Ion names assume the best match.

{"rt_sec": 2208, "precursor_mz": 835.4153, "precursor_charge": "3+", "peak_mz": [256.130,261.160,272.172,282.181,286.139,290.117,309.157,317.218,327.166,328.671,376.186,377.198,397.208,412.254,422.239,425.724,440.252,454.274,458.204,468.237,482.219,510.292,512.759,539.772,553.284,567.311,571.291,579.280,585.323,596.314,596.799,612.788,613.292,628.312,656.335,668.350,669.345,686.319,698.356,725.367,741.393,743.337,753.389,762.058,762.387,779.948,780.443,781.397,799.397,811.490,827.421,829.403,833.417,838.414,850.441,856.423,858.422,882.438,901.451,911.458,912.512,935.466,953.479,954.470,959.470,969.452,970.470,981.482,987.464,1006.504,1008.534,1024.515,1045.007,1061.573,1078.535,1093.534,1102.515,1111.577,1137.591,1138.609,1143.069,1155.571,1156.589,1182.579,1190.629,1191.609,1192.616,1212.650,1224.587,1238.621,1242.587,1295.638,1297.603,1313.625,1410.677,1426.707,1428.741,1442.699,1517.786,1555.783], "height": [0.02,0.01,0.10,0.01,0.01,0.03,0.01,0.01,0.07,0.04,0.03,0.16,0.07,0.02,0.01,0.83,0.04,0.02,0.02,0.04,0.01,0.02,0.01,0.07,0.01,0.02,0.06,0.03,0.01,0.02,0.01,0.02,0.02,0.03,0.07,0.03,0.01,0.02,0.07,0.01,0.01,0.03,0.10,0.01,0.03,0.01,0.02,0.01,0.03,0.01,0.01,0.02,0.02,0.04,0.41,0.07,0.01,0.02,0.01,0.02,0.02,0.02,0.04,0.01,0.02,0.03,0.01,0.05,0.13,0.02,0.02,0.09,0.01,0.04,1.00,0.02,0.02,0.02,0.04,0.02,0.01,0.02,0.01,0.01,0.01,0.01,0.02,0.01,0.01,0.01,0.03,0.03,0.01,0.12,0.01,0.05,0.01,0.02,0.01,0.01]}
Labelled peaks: 272.172 y2 +PR; 656.335 y6; 328.671 y6 2+; 753.389 y7 +P; 377.198 y7 2+; 850.441 y8 +P; 425.724 y8 2+; 981.482 y9 +M; 1078.535 y10 +P; 539.772 y10 2+; 1191.609 y11 +I; 596.314 y11 2+; 1517.786 y15; 290.117 b3 +SAM; 458.204 b5 +PA; 571.291 b6 +L; 686.319 b7 +D; 799.397 b8 +L; 856.423 b9 +G; 987.464 b10 +M; 1242.587 b13 +PSA; 1313.625 b14 +A; 1426.707 b15 +I; 833.417 y8-NH3; 901.451 y18-NH3 2+; 553.284 b6-H2O; 781.397 b8-H2O; 838.414 b9-H2O; 969.452 b10-H2O; 959.470 a10; 256.130 PSA internal; 282.181 PAL internal; 286.139 DLG internal; 327.166 PSAA internal; 397.208 PALD internal; 440.252 PSAAI internal; 510.292 PALDL internal; 567.311 PALDLG internal; 579.280 PPPSAE internal; 1192.616 y11 M+1
Potential peptides:
1. SAMPALDLGMPSAAIPMPPPSAEPR (near certain)
Modified residues: none
Chemical formula: C109H178N28O33S3
Theoretical neutral mass: 2503.2273 Da
Bonds covered: 15 of 24
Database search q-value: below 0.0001
Protein: Serine-threonine protein kinase (MXAN_1088, Q1DDC5)
Neutral mass: 2503.224 Da
Residues whose order the peaks leave open: S1-M3, P4-A5, P11-A13, P20-E23, P24-R25

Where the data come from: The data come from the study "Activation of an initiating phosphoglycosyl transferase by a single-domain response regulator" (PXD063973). Sample organism: Myxococcus xanthus DK 1622. Conditions of this sample: strain: DK1622 background; material: cells. Enzyme: trypsin. MS instrument: Orbitrap Exploris 480 | fragmentation: HCD.